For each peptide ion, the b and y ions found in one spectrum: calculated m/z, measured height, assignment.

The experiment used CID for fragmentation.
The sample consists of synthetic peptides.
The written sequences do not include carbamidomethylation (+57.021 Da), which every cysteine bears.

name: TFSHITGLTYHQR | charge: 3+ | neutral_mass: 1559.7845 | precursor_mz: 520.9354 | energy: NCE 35
#m/z|Abund|assignment
656.841|1.000|y_11++
440.236|0.198|y_3
603.300|0.151|y_4
613.325|0.133|y_10++
488.254|0.128|y_8++
704.347|0.101|y_5
544.796|0.096|y_9++
352.677|0.095|y_5++
303.178|0.087|y_2
249.123|0.073|b_2
302.154|0.063|y_4++
975.501|0.060|y_8
629.814|0.058|b_11++
586.298|0.055|b_5
857.452|0.055|b_8
479.753|0.047|b_9++
730.376|0.044|y_12++
874.453|0.038|y_7
958.499|0.034|b_9
473.214|0.033|b_4
744.367|0.030|b_7
687.346|0.024|b_6
1088.585|0.023|y_9
336.155|0.018|b_3
693.844|0.016|b_12++
429.229|0.015|b_8++
175.119|0.013|y_1
237.111|0.013|b_4++
344.177|0.010|b_6++
1121.563|0.008|b_10
817.432|0.007|y_6
372.687|0.005|b_7++
561.285|0.004|b_10++
293.653|0.003|b_5++
152.092|0.001|y_2++
1258.621|0.001|b_11
1225.644|0.001|y_10

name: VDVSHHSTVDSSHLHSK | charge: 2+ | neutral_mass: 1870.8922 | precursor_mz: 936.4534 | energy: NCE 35
#m/z|Abund|assignment
829.406|1.000|y_15++
1077.496|0.863|b_10
819.885|0.731|b_15++
795.411|0.628|y_7
1197.586|0.528|y_11
1334.645|0.418|y_12
1501.703|0.380|b_14
736.355|0.316|y_13++
863.401|0.266|b_8
910.438|0.229|y_8
675.321|0.227|b_6
1388.619|0.188|b_13
1110.554|0.159|y_10
371.204|0.145|y_3
779.871|0.143|y_14++
538.262|0.134|b_5
762.353|0.129|b_7
667.826|0.121|y_12++
1009.506|0.117|y_9
962.469|0.114|b_9
886.919|0.107|y_16++
694.813|0.048|b_13++
708.379|0.047|y_6
484.288|0.045|y_4
621.347|0.037|y_5
1471.704|0.036|y_13
599.297|0.024|y_11++
539.252|0.016|b_10++
1164.528|0.014|b_11
1251.560|0.010|b_12

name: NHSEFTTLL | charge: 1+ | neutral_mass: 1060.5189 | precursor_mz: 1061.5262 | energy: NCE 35
#m/z|Abund|assignment
930.432|1.000|b_8
817.348|0.156|b_7
615.252|0.120|b_5
716.300|0.100|b_6
468.184|0.051|b_4
947.483|0.035|y_8
339.141|0.012|b_3
810.424|0.010|y_7
723.392|0.007|y_6
346.234|0.005|y_3
447.281|0.004|y_4
594.350|0.003|y_5

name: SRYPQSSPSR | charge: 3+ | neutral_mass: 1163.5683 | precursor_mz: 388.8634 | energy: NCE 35
#m/z|Abund|assignment
316.661|1.000|b_5++
359.204|0.825|y_3
403.693|0.750|b_7++
533.268|0.641|y_5
360.177|0.389|b_6++
446.236|0.264|y_4
379.693|0.100|y_7++
223.622|0.097|y_4++
180.106|0.096|y_3++
407.204|0.087|b_3
267.138|0.087|y_5++
632.315|0.085|b_5
461.225|0.054|y_8++
262.151|0.040|y_2
719.347|0.035|b_6
452.220|0.031|b_8++
252.632|0.028|b_4++
244.140|0.028|b_2
175.119|0.025|y_1
806.379|0.020|b_7
539.275|0.006|y_9++
504.257|0.006|b_4
495.736|0.006|b_9++
661.326|0.005|y_6
331.167|0.005|y_6++
204.106|0.002|b_3++

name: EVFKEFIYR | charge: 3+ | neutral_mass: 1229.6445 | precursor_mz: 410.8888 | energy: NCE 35
#m/z|Abund|assignment
338.182|1.000|y_2
451.266|0.678|y_3
428.240|0.367|y_6++
501.774|0.355|y_7++
226.137|0.178|y_3++
299.671|0.096|y_4++
598.335|0.050|y_4
364.192|0.043|y_5++
175.119|0.026|y_1
169.595|0.024|y_2++
229.118|0.009|b_2
447.242|0.003|b_7++
727.377|0.003|y_5
780.393|0.002|b_6
390.700|0.002|b_6++
376.187|0.001|b_3
551.308|0.001|y_8++
633.324|0.001|b_5

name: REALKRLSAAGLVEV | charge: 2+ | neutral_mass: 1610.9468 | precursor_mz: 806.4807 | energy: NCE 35
#m/z|Abund|assignment
747.941|1.000|b_14++
683.420|0.220|b_13++
577.344|0.087|b_11++
1326.810|0.072|y_13
598.367|0.067|b_5
633.886|0.062|b_12++
1014.594|0.056|y_10
1455.853|0.055|y_14
513.314|0.050|b_9++
754.468|0.050|b_6
548.833|0.045|b_10++
470.272|0.043|b_4
745.409|0.031|y_8
658.377|0.031|y_7
728.430|0.030|y_14++
628.390|0.027|y_12++
286.151|0.025|b_2
357.188|0.025|b_3
1142.689|0.023|y_11
867.552|0.016|b_7
587.340|0.015|y_6
858.493|0.014|y_9
1255.773|0.014|y_12
1025.621|0.014|b_9
1365.833|0.013|b_13
954.584|0.012|b_8
434.280|0.011|b_7++
1096.659|0.009|b_10
663.909|0.009|y_13++
516.303|0.008|y_5
1153.680|0.007|b_11
459.281|0.006|y_4
507.801|0.006|y_10++
346.197|0.006|y_3
1266.764|0.005|b_12
247.129|0.003|y_2

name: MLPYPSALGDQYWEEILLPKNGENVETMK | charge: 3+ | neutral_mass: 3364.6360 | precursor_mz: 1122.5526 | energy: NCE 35
#m/z|Abund|assignment
1431.205|1.000|y_25++
1561.263|0.210|y_27++
1246.610|0.145|y_11
1247.102|0.145|y_21++
1512.737|0.063|y_26++
1303.644|0.060|y_22++
1161.078|0.036|y_19++
873.454|0.033|b_8
505.248|0.029|b_4
1021.462|0.027|y_9
760.370|0.025|b_7
1015.517|0.025|y_17++
680.350|0.024|y_12++
623.808|0.019|y_11++
857.956|0.017|y_15++
930.475|0.016|b_9
1382.679|0.015|y_24++
602.301|0.014|b_5
1610.272|0.014|b_28++
1494.228|0.012|b_26++
342.185|0.012|b_3
736.893|0.012|y_13++
1544.752|0.009|b_27++
689.333|0.009|b_6
1336.624|0.009|b_12
1149.557|0.009|y_10
607.312|0.009|y_5
1522.703|0.007|b_13
508.244|0.006|y_4
1651.746|0.006|b_14
1359.694|0.006|y_12
1323.151|0.005|b_23++
575.282|0.004|y_10++
1585.862|0.004|y_14
511.235|0.004|y_9++
1714.904|0.004|y_15
1173.561|0.004|b_11
1617.805|0.004|y_28++
907.419|0.004|y_8
1472.778|0.004|y_13
1429.707|0.003|b_25++
1258.630|0.003|b_22++
850.398|0.003|y_7
721.355|0.001|y_6
922.477|0.001|y_16++

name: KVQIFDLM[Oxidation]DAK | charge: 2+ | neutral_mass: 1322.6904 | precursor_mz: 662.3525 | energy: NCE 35
#m/z|Abund|assignment
855.392|1.000|y_7
1106.555|0.857|b_9
593.296|0.827|y_5
731.409|0.780|b_6
968.476|0.725|y_8
1096.534|0.711|y_9
1195.603|0.595|y_10
708.323|0.368|y_6
218.150|0.329|y_2
1177.592|0.262|b_10
469.313|0.235|b_4
616.382|0.203|b_5
228.171|0.158|b_2
598.305|0.139|y_10++
480.212|0.117|y_4
356.229|0.107|b_3
844.493|0.104|b_7
991.528|0.097|b_8
333.177|0.093|y_3
548.771|0.058|y_9++
589.300|0.052|b_10++
553.781|0.046|b_9++
428.199|0.045|y_7++
496.268|0.021|b_8++
297.152|0.009|y_5++
366.208|0.005|b_6++
422.750|0.003|b_7++

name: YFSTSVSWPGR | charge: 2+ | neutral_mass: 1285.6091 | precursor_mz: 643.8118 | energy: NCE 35
#m/z|Abund|assignment
602.305|1.000|y_5
976.485|0.855|y_9
329.193|0.813|y_3
515.273|0.540|y_4
701.373|0.388|y_6
788.405|0.318|y_7
311.139|0.274|b_2
889.453|0.191|y_8
958.430|0.151|b_8
685.319|0.151|b_6
586.251|0.097|b_5
398.171|0.094|b_3
772.351|0.074|b_7
488.746|0.050|y_9++
445.230|0.041|y_8++
499.219|0.028|b_4
562.280|0.026|y_10++
1123.553|0.022|y_10
232.140|0.019|y_2
1112.505|0.010|b_10
1055.483|0.006|b_9
394.706|0.004|y_7++
351.190|0.001|y_6++

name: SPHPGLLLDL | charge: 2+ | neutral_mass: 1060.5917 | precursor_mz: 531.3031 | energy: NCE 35
#m/z|Abund|assignment
465.756|1.000|b_9++
815.477|0.667|b_8
247.129|0.346|y_2
702.393|0.278|b_7
930.504|0.225|b_9
589.309|0.140|b_6
740.455|0.090|y_7
408.242|0.074|b_8++
322.151|0.072|b_3
360.213|0.071|y_3
473.297|0.071|y_4
487.787|0.015|y_9++
351.700|0.015|b_7++
476.225|0.011|b_5
877.514|0.009|y_8
185.092|0.005|b_2
586.381|0.005|y_5
419.204|0.004|b_4
295.158|0.003|b_6++
643.403|0.002|y_6
439.261|0.001|y_8++
238.616|0.001|b_5++

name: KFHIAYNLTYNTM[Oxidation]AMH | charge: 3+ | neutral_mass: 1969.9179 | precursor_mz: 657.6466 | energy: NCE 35
#m/z|Abund|assignment
544.798|1.000|b_9++
626.330|0.912|b_10++
494.274|0.838|b_8++
883.344|0.701|y_7
720.280|0.650|y_6
1088.589|0.423|b_9
984.391|0.420|y_8
683.351|0.339|b_11++
908.431|0.314|b_15++
606.237|0.276|y_5
606.263|0.276|y_10++
442.175|0.212|y_7++
987.541|0.206|b_8
921.919|0.173|y_15++
807.393|0.164|b_13++
733.875|0.159|b_12++
874.457|0.149|b_7
526.314|0.148|b_4
597.351|0.139|b_5
505.190|0.134|y_4
437.732|0.118|b_7++
842.911|0.117|b_14++
760.414|0.093|b_6
358.154|0.093|y_3
492.699|0.092|y_8++
779.855|0.070|y_13++
413.230|0.070|b_3
687.794|0.067|y_11++
723.313|0.060|y_12++
848.385|0.055|y_14++
549.241|0.053|y_9++
380.711|0.049|b_6++
1097.475|0.043|y_9
360.644|0.034|y_6++
287.117|0.028|y_2
303.622|0.026|y_5++
276.171|0.025|b_2
1251.652|0.022|b_10
299.179|0.018|b_5++
253.099|0.014|y_4++
1365.695|0.009|b_11
1211.518|0.007|y_10
207.118|0.005|b_3++
1374.582|0.004|y_11
263.660|0.002|b_4++
1445.619|0.002|y_12

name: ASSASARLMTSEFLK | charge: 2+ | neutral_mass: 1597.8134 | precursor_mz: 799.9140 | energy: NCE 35
#m/z|Abund|assignment
1192.563|1.000|b_12
1452.715|0.918|b_14
1339.631|0.743|b_13
875.440|0.395|b_9
724.388|0.316|y_6
407.265|0.271|y_3
720.879|0.236|y_13++
976.488|0.233|b_10
764.395|0.215|y_14++
631.316|0.210|b_7
726.861|0.201|b_14++
623.340|0.179|y_5
1063.520|0.177|b_11
670.319|0.152|b_13++
1195.650|0.138|y_10
744.400|0.134|b_8
968.512|0.120|y_8
536.308|0.120|y_4
596.785|0.118|b_12++
855.428|0.111|y_7
1282.682|0.094|y_11
677.363|0.089|y_12++
428.218|0.088|y_7++
260.197|0.081|y_2
475.215|0.060|b_6
1124.613|0.058|y_9
438.224|0.052|b_9++
404.178|0.041|b_5
532.264|0.039|b_11++
246.108|0.035|b_3
316.162|0.031|b_7++
598.329|0.019|y_10++
317.146|0.013|b_4
1440.752|0.007|y_13
1527.784|0.004|y_14